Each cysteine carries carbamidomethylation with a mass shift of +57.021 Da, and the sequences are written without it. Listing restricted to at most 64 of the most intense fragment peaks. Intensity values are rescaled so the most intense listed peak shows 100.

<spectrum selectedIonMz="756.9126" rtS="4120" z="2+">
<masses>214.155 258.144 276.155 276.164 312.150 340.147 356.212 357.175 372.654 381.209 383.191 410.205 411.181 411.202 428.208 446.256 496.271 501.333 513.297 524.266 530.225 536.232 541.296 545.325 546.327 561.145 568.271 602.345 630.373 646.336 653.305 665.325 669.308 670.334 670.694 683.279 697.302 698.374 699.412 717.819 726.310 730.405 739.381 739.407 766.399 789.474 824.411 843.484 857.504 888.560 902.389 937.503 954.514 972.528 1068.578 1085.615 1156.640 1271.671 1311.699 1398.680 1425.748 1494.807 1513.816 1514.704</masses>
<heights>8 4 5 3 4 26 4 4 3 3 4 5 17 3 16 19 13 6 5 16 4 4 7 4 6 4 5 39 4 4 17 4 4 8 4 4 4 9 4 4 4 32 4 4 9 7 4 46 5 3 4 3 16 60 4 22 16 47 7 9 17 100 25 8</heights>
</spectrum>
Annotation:
m/z 214.16: a2
m/z 258.14: y2-H2O
m/z 276.16: y2
m/z 340.15: b3-NH3
m/z 356.21: int LEL
m/z 357.18: b3
m/z 410.21: b4-H2O
m/z 411.18: b4-NH3
m/z 428.21: b4
m/z 446.26: y4
m/z 513.30: a5
m/z 524.27: b5-NH3
m/z 541.30: b5
m/z 545.33: y5
m/z 602.35: y6
m/z 653.31: b6-NH3
m/z 670.33: b6
m/z 730.41: y7
m/z 766.40: b7-NH3
m/z 843.48: y8
m/z 954.51: y9-H2O
m/z 972.53: y9
m/z 1068.58: y10-NH3
m/z 1085.62: y10
m/z 1156.64: y11
m/z 1271.67: y12
Possible peptides:
* QLDALELQGVGLEK, probability 99%
PTMs: none
Molecular formula: C66H113N17O23
Precursor mass error: -5.9 ppm
Explained intensity: 60%
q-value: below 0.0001
Taxon: Bos taurus
Neutral mass: 1511.811 Da

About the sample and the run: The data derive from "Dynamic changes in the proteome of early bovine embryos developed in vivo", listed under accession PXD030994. Sample organism: Bos taurus. Recorded for this sample: strain: Holstein (donor dams); material: pooled embryos; setting: developed in vivo; time: blastocyst. Enzymatic digestion was performed using trypsin. Spectra were acquired on timsTOF Pro.